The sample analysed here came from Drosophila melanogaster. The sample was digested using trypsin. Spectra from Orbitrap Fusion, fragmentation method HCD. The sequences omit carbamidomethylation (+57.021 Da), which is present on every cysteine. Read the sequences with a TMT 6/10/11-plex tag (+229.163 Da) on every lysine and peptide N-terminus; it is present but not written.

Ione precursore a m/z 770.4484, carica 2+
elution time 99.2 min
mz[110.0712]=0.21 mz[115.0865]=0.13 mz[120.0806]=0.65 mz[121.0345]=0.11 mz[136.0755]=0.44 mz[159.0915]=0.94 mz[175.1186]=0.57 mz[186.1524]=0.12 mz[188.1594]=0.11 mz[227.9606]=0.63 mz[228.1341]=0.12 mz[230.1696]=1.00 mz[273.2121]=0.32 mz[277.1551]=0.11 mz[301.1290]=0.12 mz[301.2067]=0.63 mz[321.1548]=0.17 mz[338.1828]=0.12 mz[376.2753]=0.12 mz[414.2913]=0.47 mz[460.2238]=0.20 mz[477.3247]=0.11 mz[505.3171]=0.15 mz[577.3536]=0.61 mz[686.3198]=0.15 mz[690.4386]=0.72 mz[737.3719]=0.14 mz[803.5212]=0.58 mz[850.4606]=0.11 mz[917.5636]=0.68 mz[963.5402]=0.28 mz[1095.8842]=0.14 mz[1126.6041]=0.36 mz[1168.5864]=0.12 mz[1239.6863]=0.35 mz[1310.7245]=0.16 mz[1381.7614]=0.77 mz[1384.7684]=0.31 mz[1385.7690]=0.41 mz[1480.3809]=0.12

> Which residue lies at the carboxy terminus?
That is arginine (R).

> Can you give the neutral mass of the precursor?
Computed: 1538.882 Da. Method: (m/z − 1.00728) × 2.

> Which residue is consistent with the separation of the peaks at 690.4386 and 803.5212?
A residue mass of 113.0841, that of leucine or isoleucine (L/I), matches the observed gap of 113.0826.

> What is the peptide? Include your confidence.
ALYLLNWVYR
Conf.: 0.99

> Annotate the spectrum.
136.0755 is imm. Y, 159.0915 is imm. W, 175.1186 is y1, 228.1341 is internal LN, 230.1696 is whole tag, 273.2121 is a1, 277.1551 is internal LY, 301.1290 is internal NW, 301.2067 is b1, 321.1548 is y2-NH3, 338.1828 is y2, 414.2913 is b2, 577.3536 is b3, 690.4386 is b4, 737.3719 is y5, 803.5212 is b5, 850.4606 is y6, 917.5636 is b6, 963.5402 is y7, 1126.6041 is y8, 1239.6863 is y9

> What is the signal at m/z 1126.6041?
Identity of m/z 1126.6041: y8 - the last 8 residues (YLLNWVYR), charge 1+.

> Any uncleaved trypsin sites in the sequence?
Count: 0.

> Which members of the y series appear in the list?
y1, y2, y5, y6, y7, y8 and y9.